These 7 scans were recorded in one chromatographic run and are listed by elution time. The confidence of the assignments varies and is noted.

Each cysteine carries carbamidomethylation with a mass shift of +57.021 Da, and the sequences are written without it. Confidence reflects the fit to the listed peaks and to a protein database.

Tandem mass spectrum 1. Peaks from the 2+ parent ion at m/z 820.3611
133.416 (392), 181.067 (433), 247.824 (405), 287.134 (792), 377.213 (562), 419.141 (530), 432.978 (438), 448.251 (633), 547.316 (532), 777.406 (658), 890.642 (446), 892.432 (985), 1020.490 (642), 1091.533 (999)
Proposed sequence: DSTDEAQDETVATTR with an M+1 precursor
Conf.: confident, 99%
Alternatives: none in contention
Modified residues: none | Theoretical neutral mass: 1637.7017 Da | Backbone bonds with an ion: 8 of 14 | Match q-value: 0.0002
Annotated peaks: y3 at 377.21 | y4 at 448.25 | y5 at 547.32 | y7 at 777.41 | y8 at 892.43 | y9 at 1020.49 | y10 at 1091.53 | b4 at 419.14

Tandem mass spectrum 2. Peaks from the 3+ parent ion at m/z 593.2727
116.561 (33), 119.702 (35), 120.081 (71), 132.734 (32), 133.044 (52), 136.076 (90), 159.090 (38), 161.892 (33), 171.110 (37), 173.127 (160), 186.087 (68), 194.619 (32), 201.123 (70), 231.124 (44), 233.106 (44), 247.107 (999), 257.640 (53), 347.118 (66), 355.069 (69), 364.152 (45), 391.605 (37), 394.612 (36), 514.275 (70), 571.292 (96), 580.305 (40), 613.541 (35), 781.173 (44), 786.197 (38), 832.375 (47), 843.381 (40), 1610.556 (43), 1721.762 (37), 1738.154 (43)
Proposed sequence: TVFYAEYACTGPGANR with an M+1 precursor
Conf.: fairly confident, 85%
Alternatives: none in contention
Modified residues: only the fixed ones | Theoretical neutral mass: 1775.7937 Da | Backbone bonds with an ion: 4 of 15 | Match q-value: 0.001
Annotated peaks: y5 at 514.28 | y5^2+ at 257.64 | y6 at 571.29 | y8 at 832.38 | b2 at 201.12 | a2 at 173.13 | internal YAE at 364.15 | immonium F at 120.08 | immonium C(cam) at 133.04 | immonium Y at 136.08

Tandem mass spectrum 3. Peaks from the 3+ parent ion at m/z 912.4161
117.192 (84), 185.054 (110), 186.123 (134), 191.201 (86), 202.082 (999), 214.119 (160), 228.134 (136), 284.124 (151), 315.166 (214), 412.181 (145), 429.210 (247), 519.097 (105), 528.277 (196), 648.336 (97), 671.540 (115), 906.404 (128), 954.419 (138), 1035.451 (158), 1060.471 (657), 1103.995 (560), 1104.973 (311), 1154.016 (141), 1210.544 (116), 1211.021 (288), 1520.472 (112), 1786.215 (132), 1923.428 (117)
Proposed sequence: SNLNVSPDATVEEDEVEEETEKDR with an M+1 precursor
Conf.: fairly confident, 90%
Alternatives: none in contention
Modified residues: none | Theoretical neutral mass: 2733.2101 Da | Backbone bonds with an ion: 9 of 23 | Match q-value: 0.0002
Annotated peaks: y5 at 648.34 | y7 at 906.40 | y8 at 1035.45 | y16^2+ at 954.42 | y18^2+ at 1060.47 | y19^2+ at 1104.00 | y21^2+ at 1210.54 | b2 at 202.08 | b3 at 315.17 | b4 at 429.21 | b5 at 528.28 | b2-17 at 185.05 | b4-17 at 412.18 | internal NV-28 at 186.12 | internal NV at 214.12 | internal NL at 228.13 | internal PDA at 284.12

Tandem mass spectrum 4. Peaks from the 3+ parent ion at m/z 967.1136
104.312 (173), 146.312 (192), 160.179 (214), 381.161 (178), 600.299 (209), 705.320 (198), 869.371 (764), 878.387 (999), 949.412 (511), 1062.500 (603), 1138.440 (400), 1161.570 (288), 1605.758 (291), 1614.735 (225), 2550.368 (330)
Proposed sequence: SPSTEGVDDYSPSTSNLVIAGEGASDASGK with an M+1 precursor
Conf.: tentative, 60%
Alternatives: none in contention
Annotated peaks: y10 at 878.39 | y11 at 949.41 | y12 at 1062.50 | y13 at 1161.57 | b11 at 1138.44 | internal PSTSNL at 600.30

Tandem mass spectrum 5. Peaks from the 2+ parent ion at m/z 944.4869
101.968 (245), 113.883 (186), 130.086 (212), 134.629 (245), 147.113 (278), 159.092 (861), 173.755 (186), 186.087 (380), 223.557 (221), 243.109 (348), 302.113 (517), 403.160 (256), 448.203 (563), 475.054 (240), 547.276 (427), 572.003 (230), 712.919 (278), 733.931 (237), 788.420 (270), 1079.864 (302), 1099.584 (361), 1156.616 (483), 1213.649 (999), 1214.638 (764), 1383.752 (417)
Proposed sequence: WDTTGLGGPTLQIVEGDK with an M+1 precursor
Conf.: confident, 99%
Alternatives: none in contention
Modified residues: none | Theoretical neutral mass: 1885.9422 Da | Backbone bonds with an ion: 10 of 17 | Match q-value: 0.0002
Annotated peaks: y1 at 147.11 | y4 at 448.20 | y5 at 547.28 | y7 at 788.42 | y10 at 1099.58 | y11 at 1156.62 | y12 at 1213.65 | y14 at 1383.75 | b2 at 302.11 | b3 at 403.16 | y1-17 at 130.09 | immonium W at 159.09

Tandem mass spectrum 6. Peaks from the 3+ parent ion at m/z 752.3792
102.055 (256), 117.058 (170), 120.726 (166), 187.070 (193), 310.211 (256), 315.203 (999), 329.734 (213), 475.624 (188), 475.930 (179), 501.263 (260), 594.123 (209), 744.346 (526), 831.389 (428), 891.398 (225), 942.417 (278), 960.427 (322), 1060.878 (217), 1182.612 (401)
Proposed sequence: LGINPIVMSAGELESGN[+0.9840]AGEPAK
Conf.: fairly confident, 85%
Alternatives: none in contention
Modified residues: deamidation on N17 | Theoretical neutral mass: 2254.1151 Da | Backbone bonds with an ion: 6 of 22 | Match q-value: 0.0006
Annotated peaks: y3 at 315.20 | y5 at 501.26 | y8 at 744.35 | y9 at 831.39 | y10 at 960.43 | b12 at 1182.61 | y10-18 at 942.42 | internal GE at 187.07 | internal PIV at 310.21 | immonium E at 102.06

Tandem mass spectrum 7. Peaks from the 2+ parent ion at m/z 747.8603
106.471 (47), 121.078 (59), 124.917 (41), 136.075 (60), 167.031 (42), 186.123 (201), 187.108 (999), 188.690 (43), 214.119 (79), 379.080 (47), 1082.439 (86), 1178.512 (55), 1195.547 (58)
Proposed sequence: YPTANDFGSEIIPA
Conf.: tentative, 60%
Alternatives: none in contention
Annotated peaks: y2 at 187.11 | b10 at 1082.44 | b11 at 1195.55 | b11-17 at 1178.51 | immonium Y at 136.08

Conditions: Derived from Physcomitrium patens. Digestion: trypsin. Spectra were recorded on Q Exactive using HCD fragmentation.